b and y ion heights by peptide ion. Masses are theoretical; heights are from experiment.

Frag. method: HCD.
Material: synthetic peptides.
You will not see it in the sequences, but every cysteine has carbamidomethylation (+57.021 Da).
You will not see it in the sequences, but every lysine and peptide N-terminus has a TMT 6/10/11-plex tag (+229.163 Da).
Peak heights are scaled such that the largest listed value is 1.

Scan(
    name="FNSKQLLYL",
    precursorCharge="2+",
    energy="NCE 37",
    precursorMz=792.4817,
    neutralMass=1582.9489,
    data={295.17: (0.07, "y2"), 377.24: (0.12, "b1"), 468.29: (0.13, "b4²⁺"), 491.28: (0.07, "b2"), 532.32: (0.74, "b5²⁺"), 578.31: (0.04, "b3"), 588.86: (1.00, "b6²⁺"), 645.40: (0.72, "b7²⁺"), 726.93: (0.18, "b8²⁺"), 935.57: (0.01, "b4"), 1006.65: (0.01, "y6"), 1063.63: (0.03, "b5"), 1093.68: (0.02, "y7"), 1176.71: (0.02, "b6"), 1207.72: (0.03, "y8")}
)

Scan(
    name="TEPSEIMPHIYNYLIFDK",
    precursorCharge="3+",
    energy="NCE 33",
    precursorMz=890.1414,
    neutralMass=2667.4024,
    data={331.22: (0.02, "b1"), 376.28: (0.42, "y1"), 460.26: (0.12, "b2"), 491.30: (0.16, "y2"), 626.32: (1.00, "b9²⁺"), 638.37: (0.40, "y3"), 682.86: (0.36, "b10²⁺"), 751.46: (0.34, "y4"), 764.39: (0.20, "b11²⁺"), 773.39: (0.26, "b5"), 777.93: (0.02, "y10²⁺"), 821.41: (0.28, "b12²⁺"), 826.46: (0.14, "y11²⁺"), 864.54: (0.26, "y5"), 886.47: (0.34, "b6"), 902.94: (0.38, "b13²⁺"), 959.48: (0.16, "b14²⁺"), 1016.03: (0.08, "b15²⁺"), 1017.51: (0.62, "b7"), 1027.60: (0.14, "y6"), 1114.57: (0.02, "b8"), 1141.65: (0.14, "y7"), 1169.60: (0.04, "y17²⁺"), 1251.62: (0.02, "b9"), 1304.71: (0.26, "y8"), 1417.79: (0.04, "y9")}
)

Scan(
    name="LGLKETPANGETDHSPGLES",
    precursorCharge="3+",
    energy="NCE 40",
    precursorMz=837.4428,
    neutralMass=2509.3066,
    data={235.09: (0.04, "y2"), 343.25: (0.15, "b1"), 348.18: (0.02, "y3"), 400.28: (0.12, "b2"), 405.20: (0.02, "y4"), 435.81: (0.07, "b4²⁺"), 500.33: (0.27, "b5²⁺"), 502.25: (0.34, "y5"), 513.36: (0.08, "b3"), 550.86: (0.40, "b6²⁺"), 589.28: (0.04, "y6"), 634.90: (0.14, "b8²⁺"), 691.92: (0.23, "b9²⁺"), 720.43: (0.18, "b10²⁺"), 784.96: (0.34, "b11²⁺"), 835.48: (0.10, "b12²⁺"), 870.62: (0.05, "b4"), 892.99: (1.00, "b13²⁺"), 961.52: (0.07, "b14²⁺"), 999.66: (0.11, "b5"), 1005.04: (0.04, "b15²⁺"), 1100.71: (0.14, "b6"), 1382.84: (0.03, "b9"), 1784.98: (0.03, "b13")}
)

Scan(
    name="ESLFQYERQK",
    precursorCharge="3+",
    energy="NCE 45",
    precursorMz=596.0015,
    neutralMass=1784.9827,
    data={330.72: (0.12, "y3²⁺"), 359.21: (0.38, "b1"), 376.28: (0.43, "y1"), 395.24: (0.02, "y4²⁺"), 446.24: (0.81, "b2"), 476.77: (0.02, "y5²⁺"), 504.33: (0.30, "y2"), 540.80: (0.01, "y6²⁺"), 559.33: (1.00, "b3"), 614.34: (0.05, "y7²⁺"), 641.84: (0.04, "b8²⁺"), 660.44: (0.04, "y3"), 670.88: (0.02, "y8²⁺"), 705.86: (0.02, "b9²⁺"), 706.40: (0.51, "b4"), 714.40: (0.07, "y9²⁺"), 789.48: (0.02, "y4"), 834.46: (0.33, "b5"), 952.54: (0.08, "y5"), 997.52: (0.05, "b6"), 1080.60: (0.05, "y6"), 1126.56: (0.07, "b7"), 1227.67: (0.07, "y7"), 1340.75: (0.01, "y8"), 1427.78: (0.02, "y9")}
)

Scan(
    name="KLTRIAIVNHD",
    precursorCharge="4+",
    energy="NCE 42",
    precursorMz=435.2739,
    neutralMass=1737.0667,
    data={134.04: (0.14, "y1"), 271.10: (0.68, "y2"), 294.22: (0.35, "b1²⁺"), 319.89: (0.50, "b4³⁺"), 350.76: (0.35, "b2²⁺"), 357.59: (0.23, "b5³⁺"), 381.27: (0.91, "b6³⁺"), 385.15: (0.14, "y3"), 401.28: (0.43, "b3²⁺"), 418.96: (0.32, "b7³⁺"), 451.98: (0.31, "b8³⁺"), 479.33: (0.39, "b4²⁺"), 484.22: (0.09, "y4"), 490.00: (0.42, "b9³⁺"), 535.88: (0.46, "b5²⁺"), 571.39: (1.00, "b6²⁺"), 587.43: (0.07, "b1"), 627.94: (0.49, "b7²⁺"), 677.47: (0.09, "b8²⁺"), 1070.74: (0.04, "b5")}
)

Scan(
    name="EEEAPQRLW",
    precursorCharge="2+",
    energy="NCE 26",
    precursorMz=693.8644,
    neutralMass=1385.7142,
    data={535.28: (1.00, "b7²⁺"), 591.82: (0.50, "b8²⁺"), 617.30: (0.50, "b3"), 688.34: (1.00, "b4"), 770.43: (0.50, "y6")}
)

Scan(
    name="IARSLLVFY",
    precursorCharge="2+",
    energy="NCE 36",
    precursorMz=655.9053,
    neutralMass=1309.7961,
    data={182.08: (0.24, "y1"), 329.15: (0.50, "y2"), 329.22: (0.11, "b4²⁺"), 343.25: (0.09, "b1"), 385.76: (0.22, "b5²⁺"), 414.29: (0.05, "b2"), 442.30: (0.89, "b6²⁺"), 491.83: (1.00, "b7²⁺"), 565.37: (0.68, "b8²⁺"), 570.39: (0.04, "b3"), 657.42: (0.03, "b4"), 770.51: (0.15, "b5"), 883.59: (0.65, "b6"), 897.52: (0.03, "y7"), 968.56: (0.21, "y8"), 982.66: (0.56, "b7"), 1129.73: (0.07, "b8")}
)

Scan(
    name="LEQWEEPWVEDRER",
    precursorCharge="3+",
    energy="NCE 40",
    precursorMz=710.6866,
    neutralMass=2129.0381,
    data={175.12: (0.43, "y1"), 230.63: (0.38, "y3²⁺"), 288.15: (0.12, "y4²⁺"), 304.16: (0.18, "y2"), 343.25: (0.31, "b1"), 352.67: (0.03, "y5²⁺"), 402.20: (0.04, "y6²⁺"), 460.26: (0.19, "y3"), 472.30: (0.52, "b2"), 495.24: (0.06, "y7²⁺"), 543.77: (0.48, "y8²⁺"), 575.29: (0.05, "y4"), 600.36: (1.00, "b3"), 608.29: (0.06, "y9²⁺"), 672.81: (0.02, "y10²⁺"), 704.33: (0.05, "y5"), 765.85: (0.02, "y11²⁺"), 786.43: (0.53, "b4"), 803.40: (0.07, "y6"), 829.88: (0.02, "y12²⁺"), 894.40: (0.05, "y13²⁺"), 915.48: (0.48, "b5"), 978.47: (0.03, "b13²⁺"), 989.48: (0.04, "y7"), 1044.52: (0.42, "b6"), 1086.53: (0.08, "y8")}
)

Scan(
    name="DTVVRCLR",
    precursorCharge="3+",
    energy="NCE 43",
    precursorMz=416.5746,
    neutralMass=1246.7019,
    data={175.12: (0.86, "y1"), 288.20: (0.16, "y2"), 302.67: (0.04, "y4²⁺"), 345.20: (0.69, "b1"), 352.21: (0.06, "y5²⁺"), 400.75: (0.25, "b5²⁺"), 401.74: (0.09, "y6²⁺"), 446.24: (1.00, "b2"), 448.23: (0.34, "y3"), 452.26: (0.43, "y7²⁺"), 480.76: (0.05, "b6²⁺"), 537.30: (0.02, "b7²⁺"), 545.31: (0.34, "b3"), 644.38: (0.09, "b4"), 703.40: (0.01, "y5")}
)

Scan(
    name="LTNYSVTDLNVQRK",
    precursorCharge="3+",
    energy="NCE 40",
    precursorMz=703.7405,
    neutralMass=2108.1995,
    data={330.72: (0.04, "y3²⁺"), 343.25: (0.53, "b1"), 376.28: (0.67, "y1"), 380.26: (0.06, "y4²⁺"), 437.28: (0.06, "y5²⁺"), 444.30: (0.23, "b2"), 493.82: (1.00, "y6²⁺"), 532.38: (0.05, "y2"), 551.33: (0.06, "y7²⁺"), 558.34: (0.61, "b3"), 601.86: (0.05, "y8²⁺"), 651.39: (0.04, "y9²⁺"), 694.91: (0.12, "y10²⁺"), 721.41: (0.43, "b4"), 759.50: (0.09, "y4"), 776.44: (0.12, "y11²⁺"), 808.44: (0.51, "b5"), 833.46: (0.13, "y12²⁺"), 867.47: (0.10, "b13²⁺"), 873.55: (0.12, "y5"), 883.98: (0.23, "y13²⁺"), 907.51: (0.16, "b6"), 986.63: (0.27, "y6"), 1008.56: (0.09, "b7"), 1101.66: (0.12, "y7"), 1123.58: (0.51, "b8"), 1202.71: (0.28, "y8"), 1236.67: (0.04, "b9"), 1301.77: (0.11, "y9"), 1350.71: (0.06, "b10"), 1388.81: (0.19, "y10"), 1551.87: (0.06, "y11")}
)

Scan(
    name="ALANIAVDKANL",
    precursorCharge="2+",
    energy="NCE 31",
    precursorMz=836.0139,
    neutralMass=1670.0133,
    data={301.21: (0.98, "b1"), 414.29: (0.80, "b2"), 485.33: (0.71, "b3"), 599.37: (0.62, "b4"), 674.44: (1.00, "y4"), 677.93: (0.53, "b9²⁺"), 712.46: (0.59, "b5"), 713.45: (0.70, "b10²⁺"), 770.47: (0.88, "b11²⁺"), 783.49: (0.29, "b6"), 789.47: (0.46, "y5"), 882.56: (0.16, "b7"), 888.54: (0.24, "y6"), 959.57: (0.70, "y7"), 997.59: (0.68, "b8"), 1072.66: (0.17, "y8"), 1257.74: (0.33, "y10"), 1370.82: (0.20, "y11")}
)